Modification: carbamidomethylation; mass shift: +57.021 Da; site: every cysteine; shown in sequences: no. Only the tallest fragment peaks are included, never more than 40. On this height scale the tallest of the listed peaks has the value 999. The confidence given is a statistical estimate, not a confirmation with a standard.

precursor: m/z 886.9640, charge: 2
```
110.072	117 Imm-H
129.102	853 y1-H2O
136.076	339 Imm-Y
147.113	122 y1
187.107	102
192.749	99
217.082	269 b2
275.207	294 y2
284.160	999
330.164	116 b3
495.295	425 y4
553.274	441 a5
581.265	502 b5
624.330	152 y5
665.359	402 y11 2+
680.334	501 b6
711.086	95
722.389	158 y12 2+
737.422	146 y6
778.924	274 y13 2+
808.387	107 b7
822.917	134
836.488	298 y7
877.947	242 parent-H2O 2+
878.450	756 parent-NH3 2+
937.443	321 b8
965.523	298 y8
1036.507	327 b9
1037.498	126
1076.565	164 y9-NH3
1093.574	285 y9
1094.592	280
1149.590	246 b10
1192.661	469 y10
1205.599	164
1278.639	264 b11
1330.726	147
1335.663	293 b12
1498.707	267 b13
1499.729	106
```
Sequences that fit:
#1 SELNHVQEVLEGYKK 0.99
Modified residues: none
Molecular formula: C78H125N21O26
Monoisotopic mass: 1771.9105 Da
Intensity explained: 81%
Cleavages seen: 13 of 14
Order not fixed by the main ion series: S1-E2

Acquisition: Sample origin: Homo sapiens. Fragmentation: HCD.